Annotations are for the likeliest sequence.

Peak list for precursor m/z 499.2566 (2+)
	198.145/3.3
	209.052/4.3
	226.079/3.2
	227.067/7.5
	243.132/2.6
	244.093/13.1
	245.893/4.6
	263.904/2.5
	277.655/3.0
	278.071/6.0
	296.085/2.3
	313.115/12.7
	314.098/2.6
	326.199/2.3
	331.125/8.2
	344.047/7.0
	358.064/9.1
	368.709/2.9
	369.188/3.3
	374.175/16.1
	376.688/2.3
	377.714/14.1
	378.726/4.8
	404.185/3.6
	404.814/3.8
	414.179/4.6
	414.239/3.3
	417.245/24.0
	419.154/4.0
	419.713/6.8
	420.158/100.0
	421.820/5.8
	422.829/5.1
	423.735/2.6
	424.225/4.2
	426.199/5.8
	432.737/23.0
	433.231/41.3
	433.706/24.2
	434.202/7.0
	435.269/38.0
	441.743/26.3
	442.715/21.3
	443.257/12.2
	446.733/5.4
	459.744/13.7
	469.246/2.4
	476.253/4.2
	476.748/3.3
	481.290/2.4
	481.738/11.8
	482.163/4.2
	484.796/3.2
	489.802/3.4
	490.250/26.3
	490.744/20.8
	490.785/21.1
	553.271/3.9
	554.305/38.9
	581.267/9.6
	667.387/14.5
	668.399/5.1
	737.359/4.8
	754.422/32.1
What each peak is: 417.25 -> y3+, 554.31 -> y4+, 277.66 -> y4++, 667.39 -> y5+, 754.42 -> y6+, 377.71 -> y6++, 441.74 -> y7++, 244.09 -> b2+, 331.13 -> b3+, 581.27 -> b5+, 369.19 -> b6++, 433.71 -> b7++, 243.13 -> y2-H2O+, 368.71 -> y6-H2O++, 432.74 -> y7-H2O++, 433.23 -> y7-NH3++, 226.08 -> b2-H2O+, 227.07 -> b2-NH3+, 313.12 -> b3-H2O+, 314.10 -> b3-NH3+, 426.20 -> b4-H2O+, 553.27 -> a5+, 490.25 -> precursor-H2O++, 490.74 -> precursor-NH3++
Suggested sequence: DQSLHREL, 99%
Modifications: none
Molecular formula: C41H68N14O15
Precursor mass error: -0.2 ppm
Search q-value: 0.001
Protein: OTU domain-containing protein 1 (OTUD1, Q5VV17)
Location: 332-339
Protein's organism: Homo sapiens
Measured neutral mass: 996.499 Da

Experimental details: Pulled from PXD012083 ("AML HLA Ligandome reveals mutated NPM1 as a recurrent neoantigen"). The sample was obtained from Homo sapiens. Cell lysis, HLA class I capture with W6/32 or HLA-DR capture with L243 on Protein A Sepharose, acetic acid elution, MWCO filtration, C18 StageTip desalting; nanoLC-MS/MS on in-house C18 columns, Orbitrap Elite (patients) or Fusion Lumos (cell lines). Conditions of this sample: material: peripheral blood mononuclear cells; clinical group: acute myeloid leukemia; extract: HLA-bound peptides (immunoprecipitation). Enzyme field: none; sample not digested. Frag. method: CID.